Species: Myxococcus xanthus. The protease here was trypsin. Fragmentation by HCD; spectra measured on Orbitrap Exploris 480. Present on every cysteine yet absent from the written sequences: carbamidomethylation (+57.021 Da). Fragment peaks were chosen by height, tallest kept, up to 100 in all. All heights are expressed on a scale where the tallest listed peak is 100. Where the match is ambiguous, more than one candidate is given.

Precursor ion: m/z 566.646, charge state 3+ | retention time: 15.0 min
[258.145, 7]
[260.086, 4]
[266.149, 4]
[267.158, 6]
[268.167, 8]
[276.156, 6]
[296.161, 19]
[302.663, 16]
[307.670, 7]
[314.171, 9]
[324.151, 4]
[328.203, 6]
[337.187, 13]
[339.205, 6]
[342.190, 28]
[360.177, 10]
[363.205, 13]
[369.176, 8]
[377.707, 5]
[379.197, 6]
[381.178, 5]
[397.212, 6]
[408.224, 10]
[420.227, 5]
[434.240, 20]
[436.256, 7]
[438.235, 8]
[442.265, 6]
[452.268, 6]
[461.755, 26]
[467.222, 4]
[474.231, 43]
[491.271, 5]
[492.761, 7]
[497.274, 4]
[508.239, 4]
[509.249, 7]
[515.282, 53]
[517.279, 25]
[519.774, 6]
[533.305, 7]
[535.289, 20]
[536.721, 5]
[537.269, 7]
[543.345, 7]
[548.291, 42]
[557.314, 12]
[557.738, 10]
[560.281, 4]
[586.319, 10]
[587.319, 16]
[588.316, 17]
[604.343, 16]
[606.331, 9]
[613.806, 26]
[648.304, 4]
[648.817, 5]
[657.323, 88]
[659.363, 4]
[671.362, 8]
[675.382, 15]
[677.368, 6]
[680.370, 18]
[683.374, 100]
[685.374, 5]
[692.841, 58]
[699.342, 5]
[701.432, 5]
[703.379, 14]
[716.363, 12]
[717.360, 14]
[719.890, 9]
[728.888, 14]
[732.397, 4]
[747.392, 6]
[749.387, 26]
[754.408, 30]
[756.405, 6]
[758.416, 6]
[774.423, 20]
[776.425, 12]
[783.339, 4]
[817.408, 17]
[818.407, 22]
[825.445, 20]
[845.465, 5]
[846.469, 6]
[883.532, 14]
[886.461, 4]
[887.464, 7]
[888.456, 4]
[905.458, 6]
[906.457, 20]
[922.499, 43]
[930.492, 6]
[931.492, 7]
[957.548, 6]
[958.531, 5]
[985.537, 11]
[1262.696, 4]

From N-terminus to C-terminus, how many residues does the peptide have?
19 residues in total.

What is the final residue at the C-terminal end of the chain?
Lysine (K)

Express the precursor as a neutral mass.
1696.916 Da, obtained as 3 × (m/z − 1.00728).

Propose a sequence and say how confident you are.
VAAPPPAATPAAPAPAAEK, 0.99

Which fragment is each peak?
y(5)++ at 258.145 | int APP at 266.149 | y(2) at 276.156 | int AAPP at 337.187 | b(4) at 339.205 | y(7)++ at 342.190 | int APPP at 363.205 | int PAAE at 369.176 | y(8)++ at 377.707 | int PAAPA at 408.224 | int PPPAA at 434.240 | b(5) at 436.256 | int PPAAT at 438.235 | y(10)++ at 461.755 | y(5)-H2O at 497.274 | y(5) at 515.282 | b(6) at 533.305 | int PPPAAT at 535.289 | int PAPAAE at 537.269 | y(6) at 586.319 | b(7) at 604.343 | y(15)-H2O++ at 671.362 | b(8) at 675.382 | y(15)++ at 680.370 | y(7) at 683.374 | y(16)-H2O++ at 719.890 | y(16)++ at 728.888 | y(8) at 754.408 | b(9)-H2O at 758.416 | b(9) at 776.425 | y(9) at 825.445 | y(10) at 922.499